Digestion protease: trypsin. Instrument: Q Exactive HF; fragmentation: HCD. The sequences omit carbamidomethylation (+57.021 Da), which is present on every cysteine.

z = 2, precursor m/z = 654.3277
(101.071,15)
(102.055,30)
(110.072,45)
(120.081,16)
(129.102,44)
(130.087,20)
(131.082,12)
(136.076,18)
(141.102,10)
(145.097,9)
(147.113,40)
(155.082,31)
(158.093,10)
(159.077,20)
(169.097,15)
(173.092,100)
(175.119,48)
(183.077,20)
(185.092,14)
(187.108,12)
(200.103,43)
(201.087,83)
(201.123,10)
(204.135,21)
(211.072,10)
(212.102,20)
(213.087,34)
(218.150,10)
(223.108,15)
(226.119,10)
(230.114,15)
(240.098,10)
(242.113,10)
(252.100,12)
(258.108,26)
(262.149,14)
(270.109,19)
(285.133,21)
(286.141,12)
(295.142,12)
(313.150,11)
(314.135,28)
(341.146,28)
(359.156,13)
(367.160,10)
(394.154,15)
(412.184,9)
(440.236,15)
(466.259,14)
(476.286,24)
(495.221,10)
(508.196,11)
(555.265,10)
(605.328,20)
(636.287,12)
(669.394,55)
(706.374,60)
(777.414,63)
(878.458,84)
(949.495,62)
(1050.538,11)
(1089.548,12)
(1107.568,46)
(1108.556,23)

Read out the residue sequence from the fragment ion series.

The neutral mass of the precursor (m/z 654.3277, 2+) is 1306.641 Da.

y series read C-terminus first; origin at water plus a proton (19.018):
y1 175.119: +156.101 = R
y2 262.149: +87.030 = S
y4 476.286: +214.137 = possibly L/I + T
y5 605.328: +129.042 = E
y6 706.374: +101.046 = T
y7 777.414: +71.040 = A
y8 878.458: +101.044 = T
y9 949.495: +71.037 = A
y10 1050.538: +101.043 = T
y11 1107.568: +57.030 = G
From the last y ion up to MH+: 200.08 = possibly A + E

b ladder as read from the N-terminus, with a proton (1.007) as the base:
b2 201.087: +200.080 = possibly A + E
b3 258.108: +57.021 = G
b4 359.156: +101.048 = T

Reading, N- to C-terminus: [gap 200.080]GTATATE[gap 214.137]SR (unresolved stretches are given as masses).

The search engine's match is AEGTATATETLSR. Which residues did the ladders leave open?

Gap 200.080 -> AE (200.080)
Gap 214.137 -> TL (214.132)
The whole peptide comes to 1306.636 Da, against 1306.641 measured.

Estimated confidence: 99%
Ion assignments:
175.119 → y1+
262.149 → y2+
476.286 → y4+
605.328 → y5+
706.374 → y6+
777.414 → y7+
878.458 → y8+
949.495 → y9+
1050.538 → y10+
1107.568 → y11+
201.087 → b2+
258.108 → b3+
359.156 → b4+
158.093 → y1-NH3+
1089.548 → y11-H2O+
183.077 → b2-H2O+
240.098 → b3-H2O+
341.146 → b4-H2O+
412.184 → b5-H2O+
173.092 → a2+
230.114 → a3+
131.082 → internal GT-CO
159.077 → internal GT
201.123 → internal LS
102.055 → E immonium